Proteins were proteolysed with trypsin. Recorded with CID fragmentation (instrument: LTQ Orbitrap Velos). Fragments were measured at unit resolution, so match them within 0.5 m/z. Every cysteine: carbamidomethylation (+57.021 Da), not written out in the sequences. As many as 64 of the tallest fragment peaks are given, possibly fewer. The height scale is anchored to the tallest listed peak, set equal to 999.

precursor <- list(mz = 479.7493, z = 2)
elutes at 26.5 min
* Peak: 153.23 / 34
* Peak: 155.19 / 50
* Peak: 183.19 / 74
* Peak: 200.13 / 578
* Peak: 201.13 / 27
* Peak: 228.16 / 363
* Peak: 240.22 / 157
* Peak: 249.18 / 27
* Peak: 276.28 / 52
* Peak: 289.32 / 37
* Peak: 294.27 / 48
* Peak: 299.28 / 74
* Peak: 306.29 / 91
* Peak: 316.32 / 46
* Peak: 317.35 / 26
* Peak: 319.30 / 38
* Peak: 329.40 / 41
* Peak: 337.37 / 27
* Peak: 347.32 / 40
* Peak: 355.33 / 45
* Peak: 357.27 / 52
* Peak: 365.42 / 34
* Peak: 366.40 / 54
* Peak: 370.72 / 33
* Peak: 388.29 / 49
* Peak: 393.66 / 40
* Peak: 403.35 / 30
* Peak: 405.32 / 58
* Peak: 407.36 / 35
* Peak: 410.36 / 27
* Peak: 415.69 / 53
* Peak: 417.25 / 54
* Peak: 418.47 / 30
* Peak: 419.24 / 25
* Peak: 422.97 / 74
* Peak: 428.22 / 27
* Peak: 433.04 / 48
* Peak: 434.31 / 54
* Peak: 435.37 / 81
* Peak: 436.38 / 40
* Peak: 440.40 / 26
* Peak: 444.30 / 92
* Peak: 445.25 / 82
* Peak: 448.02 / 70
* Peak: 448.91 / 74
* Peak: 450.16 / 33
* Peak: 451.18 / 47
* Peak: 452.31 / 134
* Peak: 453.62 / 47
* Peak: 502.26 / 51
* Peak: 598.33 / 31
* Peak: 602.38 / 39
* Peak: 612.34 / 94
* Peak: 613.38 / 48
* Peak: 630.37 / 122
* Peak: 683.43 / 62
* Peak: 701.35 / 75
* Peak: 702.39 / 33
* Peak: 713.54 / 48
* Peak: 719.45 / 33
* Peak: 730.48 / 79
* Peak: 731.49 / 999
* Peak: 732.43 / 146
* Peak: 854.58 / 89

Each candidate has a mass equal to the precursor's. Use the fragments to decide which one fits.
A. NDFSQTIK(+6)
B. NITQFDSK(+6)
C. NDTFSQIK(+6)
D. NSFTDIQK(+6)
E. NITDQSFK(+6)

Candidate B: NITQFDSK(+6). Tally of matched b and y ions: 3 for A, 11 for B, 3 for C, 3 for D and 8 for E.

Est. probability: 99%
Explained peaks:
153.23: y1
240.22: y2
355.33: y3
502.26: y4
630.37: y5
731.49: y6
228.16: b2
719.45: b6
612.34: y5-H2O
701.35: b6-H2O
200.13: a2
732.43: y6 13C